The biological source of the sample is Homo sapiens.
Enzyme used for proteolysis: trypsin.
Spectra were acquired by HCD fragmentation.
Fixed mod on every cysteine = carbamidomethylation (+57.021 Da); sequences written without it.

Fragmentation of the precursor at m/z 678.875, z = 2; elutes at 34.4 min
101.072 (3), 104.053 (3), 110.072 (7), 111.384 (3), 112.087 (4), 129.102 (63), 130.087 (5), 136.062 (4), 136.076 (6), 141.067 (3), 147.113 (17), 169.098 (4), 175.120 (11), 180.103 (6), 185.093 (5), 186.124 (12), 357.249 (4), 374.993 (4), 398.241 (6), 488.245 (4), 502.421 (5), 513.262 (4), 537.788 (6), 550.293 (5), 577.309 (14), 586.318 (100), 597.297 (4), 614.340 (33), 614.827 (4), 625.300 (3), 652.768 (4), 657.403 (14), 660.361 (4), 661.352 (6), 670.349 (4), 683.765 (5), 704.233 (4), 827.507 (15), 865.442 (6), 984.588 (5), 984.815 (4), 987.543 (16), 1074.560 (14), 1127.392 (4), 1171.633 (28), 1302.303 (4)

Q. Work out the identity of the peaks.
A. 147.113 -> y1 +K; 357.249 -> y3 +PI; 657.403 -> y6 +GSR; 827.507 -> y8 +GL; 987.543 -> y9 +C; 1074.560 -> y10 +S; 537.788 -> y10^2; 1171.633 -> y11 +P; 586.318 -> y11^2; 186.124 -> b2 +GK; 129.102 -> y1-H2O; 130.087 -> y1-NH3; 577.309 -> y11-H2O^2; 169.098 -> b2-NH3; 185.093 -> internal-PS; 112.087 -> imm(R-NH3)

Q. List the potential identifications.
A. GKPSCGLGSRPIK
Estimated confidence: almost certain, 99%
Runners-up: none

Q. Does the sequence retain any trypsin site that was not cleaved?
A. None.

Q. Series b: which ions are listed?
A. b2.